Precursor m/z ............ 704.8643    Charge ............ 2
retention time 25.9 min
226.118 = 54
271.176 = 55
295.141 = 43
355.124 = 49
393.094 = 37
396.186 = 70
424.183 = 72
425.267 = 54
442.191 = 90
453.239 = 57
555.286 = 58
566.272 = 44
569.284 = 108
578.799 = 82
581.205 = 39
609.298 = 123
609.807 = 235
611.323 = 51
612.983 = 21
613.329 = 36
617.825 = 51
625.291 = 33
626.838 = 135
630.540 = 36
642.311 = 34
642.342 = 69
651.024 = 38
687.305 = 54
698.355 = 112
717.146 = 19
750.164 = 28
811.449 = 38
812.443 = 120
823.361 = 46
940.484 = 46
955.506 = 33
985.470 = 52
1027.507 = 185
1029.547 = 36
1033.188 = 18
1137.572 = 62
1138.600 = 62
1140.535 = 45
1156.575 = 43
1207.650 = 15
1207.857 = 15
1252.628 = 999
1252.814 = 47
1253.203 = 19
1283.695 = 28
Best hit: GVPQSEISGEHLR
Confidence: confident, 99%
Mods: none; Chemical formula: C59H97N19O21; Calculated mass: 1407.7106 Da; Intensity explained: 52%; Bond coverage: 7 of 12; Neutral mass: 1407.714 Da; Order taken from the database: G1-V2, P3-Q4, G9-E10, H11-R13
Assigned peaks: 226.118 is internal PQ; 271.176 is y2-17; 425.267 is y3; 442.191 is internal PQSE; 569.284 is y10-18^2; 609.298 is b12-17^2; 611.323 is y5; 642.311 is internal PQSEIS; 698.355 is y6; 811.449 is y7; 940.484 is y8; 1027.507 is y9; 1137.572 is y10-18; 1252.628 is y11

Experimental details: Digest: trypsin. The data come from timsTOF Pro.